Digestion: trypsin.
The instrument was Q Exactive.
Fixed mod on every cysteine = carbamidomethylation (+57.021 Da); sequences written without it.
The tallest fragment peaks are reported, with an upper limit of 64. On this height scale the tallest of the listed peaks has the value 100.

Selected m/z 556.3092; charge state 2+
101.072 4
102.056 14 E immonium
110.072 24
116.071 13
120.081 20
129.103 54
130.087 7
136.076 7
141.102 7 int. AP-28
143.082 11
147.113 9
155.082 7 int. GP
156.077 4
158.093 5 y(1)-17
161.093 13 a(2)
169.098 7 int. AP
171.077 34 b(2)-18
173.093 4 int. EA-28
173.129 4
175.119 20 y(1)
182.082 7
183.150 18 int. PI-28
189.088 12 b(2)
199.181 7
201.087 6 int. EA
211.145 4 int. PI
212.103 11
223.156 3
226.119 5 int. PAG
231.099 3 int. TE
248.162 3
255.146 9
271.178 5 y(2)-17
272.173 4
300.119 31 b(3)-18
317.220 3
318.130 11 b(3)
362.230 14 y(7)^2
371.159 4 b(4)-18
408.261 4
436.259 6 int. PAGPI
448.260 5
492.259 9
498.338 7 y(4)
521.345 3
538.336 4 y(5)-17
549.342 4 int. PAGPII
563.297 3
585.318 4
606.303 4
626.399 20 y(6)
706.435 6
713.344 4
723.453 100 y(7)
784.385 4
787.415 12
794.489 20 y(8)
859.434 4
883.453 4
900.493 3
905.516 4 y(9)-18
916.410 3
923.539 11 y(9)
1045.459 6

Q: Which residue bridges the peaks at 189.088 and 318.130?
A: Here the gap is 129.042, a match for glutamate (E) with its residue mass of 129.043.

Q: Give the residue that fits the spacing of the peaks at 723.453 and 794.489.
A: The gap amounts to 71.036; the matching residue is alanine (A) at residue mass 71.037.

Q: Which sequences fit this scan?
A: STEAPAGPIIR
Chance of being right: 0.99

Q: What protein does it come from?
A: Enoyl-CoA hydratase (NCU09058, Q7S1U1), residues 27 to 37.

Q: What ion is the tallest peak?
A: m/z 723.453 is labelled y(7), which refers to the last 7 residues (PAGPIIR), charge 1+.

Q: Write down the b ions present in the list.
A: b2 and b3.